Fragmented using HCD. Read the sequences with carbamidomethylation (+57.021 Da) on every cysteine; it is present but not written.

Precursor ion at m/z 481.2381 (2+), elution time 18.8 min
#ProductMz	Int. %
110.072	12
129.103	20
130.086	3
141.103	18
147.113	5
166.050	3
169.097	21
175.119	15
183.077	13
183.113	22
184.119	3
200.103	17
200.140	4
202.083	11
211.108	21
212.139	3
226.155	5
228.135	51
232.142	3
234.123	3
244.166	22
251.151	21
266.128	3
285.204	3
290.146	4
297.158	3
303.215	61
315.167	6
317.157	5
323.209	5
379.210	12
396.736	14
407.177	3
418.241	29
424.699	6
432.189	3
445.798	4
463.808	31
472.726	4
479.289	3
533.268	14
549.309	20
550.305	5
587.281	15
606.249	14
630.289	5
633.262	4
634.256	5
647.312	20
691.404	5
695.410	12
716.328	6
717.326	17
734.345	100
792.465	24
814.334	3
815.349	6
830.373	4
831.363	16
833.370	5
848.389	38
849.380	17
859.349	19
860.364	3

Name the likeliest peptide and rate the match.
INSNDDRK - 99%

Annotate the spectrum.
129.10 (y1-H2O); 130.09 (y1-NH3); 147.11 (y1); 200.14 (a2); 202.08 (NS internal); 211.11 (b2-NH3); 228.14 (b2); 285.20 (y2-H2O); 297.16 (b3-H2O); 303.22 (y2); 315.17 (b3); 418.24 (y3); 424.70 (y7^2); 472.73 (parent-NH3^2); 533.27 (y4); 630.29 (y5-NH3); 647.31 (y5); 716.33 (y6-H2O); 734.35 (y6); 830.37 (y7-H2O); 831.36 (y7-NH3); 848.39 (y7)